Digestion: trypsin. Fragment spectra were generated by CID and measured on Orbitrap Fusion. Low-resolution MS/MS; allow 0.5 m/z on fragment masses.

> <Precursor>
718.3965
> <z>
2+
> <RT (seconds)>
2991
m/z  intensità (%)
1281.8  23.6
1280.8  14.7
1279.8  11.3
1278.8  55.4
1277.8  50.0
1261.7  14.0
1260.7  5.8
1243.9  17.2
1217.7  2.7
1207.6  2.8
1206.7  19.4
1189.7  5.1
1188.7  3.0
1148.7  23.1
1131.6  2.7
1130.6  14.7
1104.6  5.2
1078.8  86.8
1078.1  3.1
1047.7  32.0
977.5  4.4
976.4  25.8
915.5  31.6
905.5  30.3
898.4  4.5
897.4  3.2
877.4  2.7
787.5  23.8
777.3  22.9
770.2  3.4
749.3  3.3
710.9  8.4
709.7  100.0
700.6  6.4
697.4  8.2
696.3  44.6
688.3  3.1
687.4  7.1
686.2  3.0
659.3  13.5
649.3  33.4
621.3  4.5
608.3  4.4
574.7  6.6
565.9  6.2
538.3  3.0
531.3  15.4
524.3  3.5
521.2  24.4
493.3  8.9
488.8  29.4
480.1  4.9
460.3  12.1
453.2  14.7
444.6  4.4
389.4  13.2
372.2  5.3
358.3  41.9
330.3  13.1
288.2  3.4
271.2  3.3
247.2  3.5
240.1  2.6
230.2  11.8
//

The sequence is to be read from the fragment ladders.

Precursor m/z 718.3965 at 2+ works out to 1434.778 Da neutral mass.

We read the y series from the C-terminus, starting from water plus a proton (19.018):
y2 288.2: +269.2 = a gap that may be L/I + R (this step gives no order)
y3 389.4: +101.2 = T
y4 460.3: +70.9 = A
y5 531.3: +71.0 = A
y6 659.3: +128.0 = Q
y7 787.5: +128.2 = Q
y8 915.5: +128.0 = Q
y9 1078.8: +163.3 = Y
Taking the last y ion from MH+ leaves 357.0 = Q with the terminal +229.16

The b series goes from the N-terminus, and its starting value is a proton (1.007):
b1 358.3: +357.3 = Q with the terminal +229.16
b2 521.2: +162.9 = Y
b3 649.3: +128.1 = Q
b4 777.3: +128.0 = Q
b5 905.5: +128.2 = Q
b6 976.4: +70.9 = A
b7 1047.7: +71.3 = A
b9 1261.7: +214.0 = a gap that may be D + V, or L/I + T (this step gives no order)
Step from the last b ion to MH+ less water: 156.1 = R

From b 1261.7, y 288.2 and the neutral mass: 113.1 = L/I

The matching sequence is [TMT6plex]-QYQQQAATIR, which has a calculated mass of 1434.778 Da. Telling L from I takes more than these masses.

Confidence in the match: near certain, 99%
Peak labels: 271.2: y2-NH3, 288.2: y2, 330.3: a1 or y6²⁺, 358.3: b1, 372.2: y3-NH3, 389.4: y3, 460.3: y4, 493.3: a2, 521.2: b2, 531.3: y5, 621.3: a3, 649.3: b3, 659.3: y6, 709.7: precursor-H2O²⁺, 749.3: a4, 777.3: b4, 787.5: y7, 897.4: y8-H2O, 898.4: y8-NH3, 905.5: b5, 915.5: y8, 976.4: b6, 977.5: b6 isotope, 1047.7: b7, 1078.8: y9, 1130.6: b8-H2O, 1261.7: b9